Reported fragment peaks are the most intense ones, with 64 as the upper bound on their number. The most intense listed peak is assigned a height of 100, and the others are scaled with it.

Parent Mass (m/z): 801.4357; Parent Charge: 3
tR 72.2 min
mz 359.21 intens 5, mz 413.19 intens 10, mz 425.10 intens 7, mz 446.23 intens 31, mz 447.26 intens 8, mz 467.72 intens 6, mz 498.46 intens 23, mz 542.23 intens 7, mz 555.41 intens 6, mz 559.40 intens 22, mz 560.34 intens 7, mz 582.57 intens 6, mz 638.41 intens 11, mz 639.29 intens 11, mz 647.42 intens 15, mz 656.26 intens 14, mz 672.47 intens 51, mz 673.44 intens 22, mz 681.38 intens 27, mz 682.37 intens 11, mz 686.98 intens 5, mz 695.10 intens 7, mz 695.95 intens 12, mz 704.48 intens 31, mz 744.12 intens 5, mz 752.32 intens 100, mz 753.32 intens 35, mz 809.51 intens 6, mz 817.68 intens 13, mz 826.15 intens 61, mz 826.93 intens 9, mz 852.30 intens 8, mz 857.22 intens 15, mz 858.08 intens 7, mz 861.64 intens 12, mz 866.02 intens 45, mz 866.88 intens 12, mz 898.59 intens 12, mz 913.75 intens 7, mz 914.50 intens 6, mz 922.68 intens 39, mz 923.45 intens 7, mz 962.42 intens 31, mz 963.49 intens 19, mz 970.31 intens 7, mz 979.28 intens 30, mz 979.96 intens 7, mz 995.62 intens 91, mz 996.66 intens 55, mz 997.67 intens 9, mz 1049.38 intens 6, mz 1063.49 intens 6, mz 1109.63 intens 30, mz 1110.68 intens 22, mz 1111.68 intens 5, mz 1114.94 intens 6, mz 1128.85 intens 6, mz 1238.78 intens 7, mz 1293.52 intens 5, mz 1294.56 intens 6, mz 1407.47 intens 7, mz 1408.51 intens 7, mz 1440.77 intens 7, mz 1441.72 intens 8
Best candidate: DTHGGGGVAPISDENPLIIISVLK
Estimated probability: 99%
Modified residues: none
Elemental formula: C106H176N28O35
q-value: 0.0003
Neutral mass: 2401.285 Da
Labelled peaks:
- 752.32: b(9)
- 995.62: y(9)
- 826.15: y(15)^2
- 672.47: y(6)
- 866.02: b(18)^2
- 922.68: b(19)^2
- 753.32: b(9) isotope
- 704.48: b(15)^2
- 962.42: b(11)
- 446.23: y(4)
- 1109.63: y(10)
- 979.28: b(20)^2
- 681.38: b(8)
- 498.46: y(9)^2
- 559.40: y(5)
- 673.44: y(6) isotope
- 1110.68: y(10) isotope
- 963.49: b(11) isotope
- 647.42: b(14)^2
- 861.64: y(16)^2
- 898.59: y(8)
- 638.41: b(14)-18^2
- 682.37: b(8) isotope
- 447.26: y(4) isotope
- 1407.47: b(15)
- 1408.51: b(15) isotope
- 425.10: b(10)^2
- 1440.77: y(13)
- 560.34: y(5) isotope
- 1238.78: y(11)
- 1128.85: b(23)^2
- 555.41: y(10)^2
- 1049.38: b(12)
- 809.51: b(17)^2
- 1294.56: b(14) isotope
- 1293.52: b(14)
- 359.21: y(3)

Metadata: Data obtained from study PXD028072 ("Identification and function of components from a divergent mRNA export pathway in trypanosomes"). Source organism: Trypanosoma cruzi Dm28c. The sample: strain: Dm28c; treatment: pull-down bait TcSub2. Enzyme: trypsin. The instrument in this experiment was LTQ Orbitrap XL ETD. Low-resolution MS/MS; allow 0.5 m/z on fragment masses.